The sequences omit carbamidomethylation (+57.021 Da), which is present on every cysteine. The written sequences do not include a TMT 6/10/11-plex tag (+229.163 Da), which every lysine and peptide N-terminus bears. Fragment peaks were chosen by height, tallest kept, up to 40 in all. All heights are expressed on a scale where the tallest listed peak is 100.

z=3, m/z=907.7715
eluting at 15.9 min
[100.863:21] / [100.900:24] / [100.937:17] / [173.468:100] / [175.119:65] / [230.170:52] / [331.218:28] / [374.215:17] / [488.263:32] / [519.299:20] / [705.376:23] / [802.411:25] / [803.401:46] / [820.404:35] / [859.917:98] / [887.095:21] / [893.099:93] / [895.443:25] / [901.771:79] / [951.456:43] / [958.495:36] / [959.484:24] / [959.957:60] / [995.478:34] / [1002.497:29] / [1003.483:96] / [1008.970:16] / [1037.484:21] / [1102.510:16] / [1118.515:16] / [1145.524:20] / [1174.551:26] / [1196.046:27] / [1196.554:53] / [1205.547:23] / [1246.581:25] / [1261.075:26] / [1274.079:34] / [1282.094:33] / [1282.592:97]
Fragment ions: y1 at 175.119 | y3 at 374.215 | y7 at 803.401 | y9 at 1003.483 | y10 at 1118.515 | y11 at 1205.547 | y19 2+ at 1008.970 | y21 2+ at 1145.524 | y22 2+ at 1196.046 | b1 at 331.218 | b3 at 519.299 | b4 at 705.376 | b6 2+ at 488.263 | b13 2+ at 802.411 | b14 2+ at 859.917 | b15 2+ at 895.443 | b16 2+ at 959.957 | b17 2+ at 995.478 | b20 2+ at 1174.551 | b6-NH3 at 958.495 | b16-NH3 2+ at 951.456 | b18-NH3 2+ at 1037.484 | parent-H2O 3+ at 901.771 | cleaved tag at 230.170 | y22 2+ M+1 at 1196.554
Call: TTSWNRPTGTGQSDAEATQQ(+0.98)AQR - 65%; else TTSWNRPTGTGQSDAEATQ(+0.98)QAQR - 30%
These differ only in where the modification sits.
Organism: Chaetomium thermophilum

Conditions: The sample is from Thermochaetoides thermophila. Recorded for this sample: strain: CGMCC 3.17990; material: mycelium; medium: CCM medium; time: 3 days growth; temperature: 30, 50 and 55 °C mixed in one TMT set; fraction: 3. The protease here was trypsin. How were the spectra acquired? On Q Exactive Plus, using HCD.